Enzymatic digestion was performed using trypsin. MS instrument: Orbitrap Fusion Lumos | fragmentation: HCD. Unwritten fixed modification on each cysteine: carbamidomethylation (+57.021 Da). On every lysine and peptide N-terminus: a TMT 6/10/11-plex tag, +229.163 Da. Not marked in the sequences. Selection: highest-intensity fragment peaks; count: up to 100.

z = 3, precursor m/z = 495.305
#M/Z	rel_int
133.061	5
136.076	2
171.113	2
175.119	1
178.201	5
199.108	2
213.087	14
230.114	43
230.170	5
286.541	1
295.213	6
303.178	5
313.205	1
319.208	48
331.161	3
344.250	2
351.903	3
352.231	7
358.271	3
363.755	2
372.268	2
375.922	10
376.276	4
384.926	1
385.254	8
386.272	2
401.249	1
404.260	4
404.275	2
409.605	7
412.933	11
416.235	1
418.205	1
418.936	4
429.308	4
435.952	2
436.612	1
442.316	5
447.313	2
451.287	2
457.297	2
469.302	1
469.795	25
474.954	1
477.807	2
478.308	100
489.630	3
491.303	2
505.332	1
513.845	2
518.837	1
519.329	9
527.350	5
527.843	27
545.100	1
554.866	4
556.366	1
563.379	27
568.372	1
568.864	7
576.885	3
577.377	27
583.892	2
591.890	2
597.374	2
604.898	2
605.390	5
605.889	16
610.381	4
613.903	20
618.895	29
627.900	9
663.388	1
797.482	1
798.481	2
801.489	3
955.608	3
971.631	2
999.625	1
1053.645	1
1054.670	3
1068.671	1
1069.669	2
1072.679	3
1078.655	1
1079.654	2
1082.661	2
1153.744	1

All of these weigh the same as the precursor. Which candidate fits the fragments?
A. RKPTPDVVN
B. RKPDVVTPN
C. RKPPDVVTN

B, sequence RKPDVVTPN. Matched b and y ions stand at 3 for A, 12 for B and 3 for C.

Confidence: 99%
Fragment annotation: y1 = 133.061; int. TP-CO = 171.113; int. TP = 199.108; y2-NH3 = 213.087; y2 = 230.114; intact tag = 230.170; y3 = 331.161; b2-NH3 2+ = 363.755; b2 2+ = 372.268; b1 = 386.272; b4-H2O 2+ = 469.302; b4-NH3 2+ = 469.795; b4 2+ = 478.308; precursor-NH3 3+ = 489.630; b5-H2O 2+ = 518.837; b5-NH3 2+ = 519.329; b5 2+ = 527.843; b6-H2O 2+ = 568.372; b6-NH3 2+ = 568.864; b6 2+ = 577.377; b7-H2O 2+ = 618.895; b7 2+ = 627.900; b4 = 955.608; b5 = 1054.670; b6 = 1153.744